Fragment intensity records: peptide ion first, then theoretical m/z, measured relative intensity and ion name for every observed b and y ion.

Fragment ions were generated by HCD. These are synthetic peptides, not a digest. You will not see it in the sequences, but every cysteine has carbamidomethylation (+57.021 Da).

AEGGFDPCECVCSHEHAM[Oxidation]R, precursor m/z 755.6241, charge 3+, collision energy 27
844.82/999 (y13 2+)
1032.89/392 (y17 2+)
902.34/232 (y14 2+)
201.09/166 (b2)
577.23/78 (b6)
975.87/71 (y15 2+)
1004.38/62 (y16 2+)
796.30/50 (y12 2+)
315.13/46 (b4)
258.11/45 (b3)
716.28/40 (y11 2+)
651.76/39 (y10 2+)
530.25/29 (y4)
1043.41/25 (y8)
659.29/25 (y5)
972.36/23 (b17 2+)
175.12/19 (y1)
571.75/19 (y9 2+)
393.19/17 (y3)
462.20/16 (b5)

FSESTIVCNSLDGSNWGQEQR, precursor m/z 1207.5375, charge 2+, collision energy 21
617.30/999 (y5)
1650.69/851 (y14)
1176.50/783 (y10)
1061.48/736 (y9)
1749.76/655 (y15)
803.38/510 (y6)
917.42/437 (y7)
432.22/400 (y3)
665.31/354 (b6)
1490.66/353 (y13)
303.18/327 (y2)
764.38/314 (b7)
1376.62/306 (y12)
1353.60/290 (b12)
1025.97/253 (y18 2+)
175.12/241 (y1)
1289.59/199 (y11)
1038.46/187 (b9)
982.45/185 (y17 2+)
560.28/173 (y4)
1004.45/155 (y8)
1238.57/143 (b11)
1611.70/123 (b15)
552.23/119 (b5)
1125.49/109 (b10)
931.93/80 (y16 2+)
1862.84/77 (y16)
924.41/76 (b8)

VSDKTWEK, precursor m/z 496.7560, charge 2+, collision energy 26
447.22/999 (y7 2+)
893.44/759 (y7)
147.11/517 (y1)
806.40/487 (y6)
187.11/227 (b2)
846.40/177 (b7)
563.28/166 (y4)
691.38/162 (y5)
403.71/62 (y6 2+)
462.23/54 (y3)

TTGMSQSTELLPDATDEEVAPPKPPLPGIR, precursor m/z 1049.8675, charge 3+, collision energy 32
1071.67/999 (y10)
1000.03/685 (y19 2+)
749.47/625 (y7)
1142.70/280 (y11)
536.34/274 (y10 2+)
1056.57/161 (y20 2+)
260.12/147 (b3)
442.28/136 (y4)
974.61/118 (y9)
893.99/105 (y17 2+)
1999.05/83 (y19)
1241.77/80 (y12)
1113.11/78 (y21 2+)
1271.67/54 (y24 2+)
1370.82/52 (y13)
1228.16/50 (y23 2+)
175.12/49 (y1)
1177.63/44 (y22 2+)
1036.46/41 (b10)
951.50/40 (y18 2+)
391.16/40 (b4)
652.41/38 (y6)
1499.86/37 (y14)
1149.55/30 (b11)
1614.89/30 (y15)
203.10/30 (b2)
478.20/28 (b5)
606.26/25 (b6)
375.24/25 (y7 2+)
1715.93/23 (y16)
571.86/22 (y11 2+)
693.29/21 (b7)
923.38/19 (b9)
685.91/19 (y13 2+)
1379.22/17 (y26 2+)
877.56/17 (y8)
807.95/13 (y15 2+)
1786.97/11 (y17)
1335.70/10 (y25 2+)
1902.00/9 (y18)
555.36/8 (y5)
794.33/8 (b8)

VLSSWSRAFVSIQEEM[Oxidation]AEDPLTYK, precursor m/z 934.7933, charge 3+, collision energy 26
621.36/999 (y5)
936.47/761 (y8)
1133.61/751 (b10)
1333.73/668 (b12)
1083.50/462 (y9)
1341.59/291 (y11)
310.18/290 (y2)
411.22/270 (y3)
1220.64/255 (b11)
865.43/246 (y7)
1034.54/242 (b9)
213.16/211 (b2)
1212.55/210 (y10)
147.11/197 (y1)
736.39/189 (y6)

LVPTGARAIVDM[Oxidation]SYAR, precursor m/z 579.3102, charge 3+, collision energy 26
762.39/999 (y14 2+)
713.86/204 (y13 2+)
663.34/183 (y12 2+)
213.16/114 (b2)
643.29/39 (y5)
758.31/20 (y6)
496.25/20 (y4)
383.73/17 (b8 2+)
175.12/16 (y1)
766.46/7 (b8)
857.38/7 (y7)
379.66/5 (y6 2+)
634.82/4 (y11 2+)
322.15/4 (y5 2+)

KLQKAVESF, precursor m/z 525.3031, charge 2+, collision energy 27
253.12/999 (y2)
166.09/602 (y1)
797.49/540 (b7)
442.76/510 (b8 2+)
921.50/336 (y8)
668.45/327 (b6)
808.42/299 (y7)
370.24/219 (b3)
399.25/199 (b7 2+)
680.36/171 (y6)
884.52/162 (b8)
382.16/157 (y3)
498.34/147 (b4)
242.19/136 (b2)
569.38/114 (b5)
552.27/38 (y5)
334.73/38 (b6 2+)
481.23/32 (y4)
461.26/17 (y8 2+)

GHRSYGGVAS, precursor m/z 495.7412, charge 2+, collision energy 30
407.70/999 (b8 2+)
814.40/813 (b8)
443.22/743 (b9 2+)
715.33/540 (b7)
177.09/430 (y2)
358.17/368 (b7 2+)
106.05/202 (y1)
885.43/142 (b9)
796.39/75 (y8)
398.70/63 (y8 2+)
658.31/61 (b6)
195.09/55 (b2)
601.28/34 (b5)
351.19/27 (b3)

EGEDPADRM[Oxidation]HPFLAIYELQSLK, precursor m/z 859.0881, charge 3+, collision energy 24
711.41/999 (y12 2+)
756.33/892 (b13 2+)
1064.60/892 (y9)
880.48/830 (y7)
577.73/749 (b10 2+)
1073.06/719 (y18 2+)
1154.45/670 (b10)
791.85/641 (b14 2+)
848.39/565 (b15 2+)
993.56/546 (y8)
699.79/523 (b12 2+)
931.50/471 (y15 2+)
1177.68/462 (y10)
431.14/428 (b4)
717.41/345 (y6)
994.45/331 (b17 2+)
147.11/323 (y1)
1421.80/283 (y12)
347.23/237 (y3)
1050.99/199 (b18 2+)
475.29/196 (y4)
714.26/175 (b7)
588.37/155 (y5)
626.26/138 (b11 2+)
260.20/131 (y2)

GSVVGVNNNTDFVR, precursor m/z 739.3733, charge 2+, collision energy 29
1135.55/999 (y10)
979.46/675 (y8)
244.13/367 (b3)
1234.62/198 (y11)
865.42/195 (y7)
1078.53/186 (y9)
617.81/166 (y11 2+)
421.26/160 (y3)
175.12/130 (y1)
751.37/122 (y6)
400.22/115 (b5)
343.20/114 (b4)
637.33/100 (y5)
536.28/72 (y4)
274.19/65 (y2)
490.23/48 (y8 2+)
499.29/25 (b6)
568.28/23 (y10 2+)
539.77/22 (y9 2+)
667.35/19 (y12 2+)
145.06/14 (b2)
1333.69/5 (y12)
613.33/5 (b7)
727.37/4 (b8)